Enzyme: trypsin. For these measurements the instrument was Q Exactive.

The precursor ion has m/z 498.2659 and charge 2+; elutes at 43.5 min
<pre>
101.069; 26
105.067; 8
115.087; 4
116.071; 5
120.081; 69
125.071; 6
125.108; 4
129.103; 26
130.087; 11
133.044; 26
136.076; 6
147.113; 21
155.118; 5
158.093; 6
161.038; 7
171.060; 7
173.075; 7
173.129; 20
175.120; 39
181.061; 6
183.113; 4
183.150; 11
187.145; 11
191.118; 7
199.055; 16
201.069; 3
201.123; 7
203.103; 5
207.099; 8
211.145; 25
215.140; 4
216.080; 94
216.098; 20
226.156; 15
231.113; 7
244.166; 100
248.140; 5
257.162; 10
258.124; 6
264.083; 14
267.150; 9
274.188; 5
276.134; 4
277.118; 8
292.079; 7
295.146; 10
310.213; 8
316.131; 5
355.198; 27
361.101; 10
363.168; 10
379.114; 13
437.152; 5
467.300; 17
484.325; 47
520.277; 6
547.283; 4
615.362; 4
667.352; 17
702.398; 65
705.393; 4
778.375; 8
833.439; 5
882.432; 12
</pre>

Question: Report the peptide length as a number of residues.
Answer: It contains 8 residues.

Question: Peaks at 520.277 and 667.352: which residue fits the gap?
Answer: The gap amounts to 147.075; the matching residue is phenylalanine (F) at residue mass 147.068.

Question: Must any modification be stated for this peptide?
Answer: None.

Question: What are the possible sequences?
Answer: LSQFFEPK
Match probability: 99%
Competing matches: none

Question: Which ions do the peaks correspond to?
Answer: {"147.11": "y1", "244.17": "y2", "520.28": "y4", "667.35": "y5", "882.43": "y7", "201.12": "b2", "129.10": "y1-H2O", "130.09": "y1-NH3", "226.16": "y2-H2O", "355.20": "y3-H2O", "778.38": "y6-NH3", "183.11": "b2-H2O", "173.13": "a2", "363.17": "int. SQF", "120.08": "F immonium"}
Probably co-isolated: C(+57.02)MSMPLVR, charge 2, m/z 497.24; its peaks: y1 175.12, y2 274.19, b2 292.08, b3 379.11, y4 484.33, y5 615.36, y6 702.40, y7 833.44